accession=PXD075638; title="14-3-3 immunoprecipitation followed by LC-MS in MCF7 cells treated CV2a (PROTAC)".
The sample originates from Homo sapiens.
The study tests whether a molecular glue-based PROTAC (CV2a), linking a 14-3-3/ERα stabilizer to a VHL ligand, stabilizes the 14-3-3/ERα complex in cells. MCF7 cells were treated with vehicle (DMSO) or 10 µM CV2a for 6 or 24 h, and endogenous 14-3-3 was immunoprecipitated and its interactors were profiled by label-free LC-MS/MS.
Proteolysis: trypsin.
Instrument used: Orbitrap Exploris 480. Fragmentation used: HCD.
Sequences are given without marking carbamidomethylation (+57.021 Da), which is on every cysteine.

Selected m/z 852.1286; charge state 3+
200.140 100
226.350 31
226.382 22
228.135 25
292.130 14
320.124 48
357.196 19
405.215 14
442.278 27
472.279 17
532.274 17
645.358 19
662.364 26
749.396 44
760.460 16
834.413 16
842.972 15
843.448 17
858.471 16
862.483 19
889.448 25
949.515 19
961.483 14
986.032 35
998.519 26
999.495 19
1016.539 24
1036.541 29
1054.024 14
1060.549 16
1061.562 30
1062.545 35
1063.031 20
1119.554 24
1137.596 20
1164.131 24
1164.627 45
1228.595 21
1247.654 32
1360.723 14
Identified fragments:
  442.28 y4
  662.36 y6
  749.40 y7
  862.48 y8
  949.52 y9
  1036.54 y10
  1137.60 y11
  986.03 y19^2
  1164.13 y22^2
  228.14 b2
  200.14 a2
  357.20 internal PMK
  1164.63 y22^2 M+1
Rank 1: NIPMKPPTPLLNTTSSLSGYPLGR, probability 90%
Chemical formula: C114H188N30O34S
Mass error: +0.6 ppm
Explained intensity: 43%
Bonds covered: 9 of 23
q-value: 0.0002
Organism: Homo sapiens
Observed mass: 2553.364 Da